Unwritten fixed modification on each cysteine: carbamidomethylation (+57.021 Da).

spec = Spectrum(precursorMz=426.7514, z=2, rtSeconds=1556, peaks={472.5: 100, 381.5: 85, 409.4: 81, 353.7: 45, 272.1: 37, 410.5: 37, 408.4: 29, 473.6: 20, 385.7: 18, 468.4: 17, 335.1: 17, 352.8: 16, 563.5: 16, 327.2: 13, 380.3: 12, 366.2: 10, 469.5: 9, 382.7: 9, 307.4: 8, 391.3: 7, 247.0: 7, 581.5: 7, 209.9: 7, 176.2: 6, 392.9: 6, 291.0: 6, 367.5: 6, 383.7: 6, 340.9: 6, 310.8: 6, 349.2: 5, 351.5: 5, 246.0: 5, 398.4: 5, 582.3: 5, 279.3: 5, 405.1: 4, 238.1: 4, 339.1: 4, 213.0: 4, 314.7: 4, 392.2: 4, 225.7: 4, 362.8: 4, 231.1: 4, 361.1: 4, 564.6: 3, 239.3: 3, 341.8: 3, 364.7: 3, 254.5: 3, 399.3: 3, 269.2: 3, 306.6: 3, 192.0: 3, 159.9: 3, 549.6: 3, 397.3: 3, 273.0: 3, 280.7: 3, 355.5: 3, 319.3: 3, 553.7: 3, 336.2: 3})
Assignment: [-17.0265]-QVGISLPR
Certainty: leaning, 70%
Precursor neutral mass: 851.488 Da
Peak identities:
272.1  y2
381.5  b4
385.7  y3
468.4  b5
472.5  y4
473.6  y4 iso1
563.5  b6-H2O
581.5  b6

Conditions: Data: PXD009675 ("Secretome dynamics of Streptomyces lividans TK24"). The sample comes from Streptomyces lividans TK24. Experimental condition: strain: TK24; material: culture supernatant (secretome); medium: minimal medium; time: late-log exponential phase; method: in-solution digestion. Peptides were produced with trypsin as the protease. Fragmentation type: CID. Fragment masses are of low resolution, good to about 0.5 m/z.